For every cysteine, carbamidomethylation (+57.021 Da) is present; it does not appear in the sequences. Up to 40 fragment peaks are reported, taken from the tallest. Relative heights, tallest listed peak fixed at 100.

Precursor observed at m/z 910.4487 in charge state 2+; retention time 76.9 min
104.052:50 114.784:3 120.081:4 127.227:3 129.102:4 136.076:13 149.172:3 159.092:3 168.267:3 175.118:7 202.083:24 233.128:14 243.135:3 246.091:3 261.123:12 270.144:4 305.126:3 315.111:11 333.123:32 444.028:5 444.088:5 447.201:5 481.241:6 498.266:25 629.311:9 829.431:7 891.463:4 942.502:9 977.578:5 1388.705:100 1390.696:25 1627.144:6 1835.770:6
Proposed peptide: NSMVPYWLSLMPPER (0.99)
PTMs: none | Mass error: +1.7 ppm | Matched intensity: 79% | Cleavages seen: 8 of 14 | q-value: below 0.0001 | Protein match: Flagellar protein FlbB (FUT82_14760, A0A0B7GTV2) | Stretches of unproven order: N1-S2, P5-W7, S9-L10, P12-E14
Labelled peaks: imm(M) (104.052) | imm(Y) (136.076) | imm(W) (159.092) | y1 (175.118) | b2 (202.083) | PY-CO internal (233.128) | PY internal (261.123) | a3 (305.126) | b3-H2O (315.111) | b3 (333.123) | PYW internal (447.201) | y4-NH3 (481.241) | y4 (498.266) | y5 (629.311) | y7 (829.431) | y8 (942.502) | y11 (1388.705)

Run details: The peptides result from digestion with trypsin. Mass spectrometer: Q Exactive.